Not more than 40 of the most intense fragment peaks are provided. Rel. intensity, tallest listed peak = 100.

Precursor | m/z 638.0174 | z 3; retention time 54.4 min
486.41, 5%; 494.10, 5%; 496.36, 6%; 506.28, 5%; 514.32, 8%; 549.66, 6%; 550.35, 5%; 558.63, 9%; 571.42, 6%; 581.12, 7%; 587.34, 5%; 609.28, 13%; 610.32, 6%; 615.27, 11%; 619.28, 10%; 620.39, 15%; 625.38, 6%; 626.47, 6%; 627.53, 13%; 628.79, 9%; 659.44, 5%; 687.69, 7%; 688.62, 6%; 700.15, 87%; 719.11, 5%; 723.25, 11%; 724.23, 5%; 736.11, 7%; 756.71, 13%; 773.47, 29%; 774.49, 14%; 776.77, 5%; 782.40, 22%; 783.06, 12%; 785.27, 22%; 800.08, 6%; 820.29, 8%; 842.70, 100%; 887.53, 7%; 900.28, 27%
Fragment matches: 659.44 = y(6), 887.53 = y(8) +LD, 558.63 = y(10)++ +EV, 615.27 = y(11)++ +L, 700.15 = y(13)++ +IG, 756.71 = y(14)++ +L, 785.27 = y(15)++ +G, 842.70 = y(16)++ +D, 900.28 = y(17)++ +D, 514.32 = b(5), 496.36 = b(5)-H2O, 609.28 = b(6)-H2O, 627.53 = b(12)++ or b(6), 610.32 = b(6)-H2O isotope
Ranked matches:
1) LDDGLIGLEVLDVDAAKR (0.99)
Formula: C83H142N22O29; Precursor mass error: -0.5 ppm; Intensity explained: 59%; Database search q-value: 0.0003; Protein: Pyruvate kinase (pyk, P80885); Residues: 123-140; Taxon: Bacillus subtilis; Neutral mass: 1911.030 Da; Stretches of unproven order: I6-G7, E9-V10, L11-D12, V13-R18

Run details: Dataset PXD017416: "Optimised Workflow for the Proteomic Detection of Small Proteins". The sample analysed here came from Bacillus subtilis subsp. subtilis str. 168. Protease used: trypsin. Precursor fragmentation: CID. MS2 resolution: low (0.5 m/z tolerance).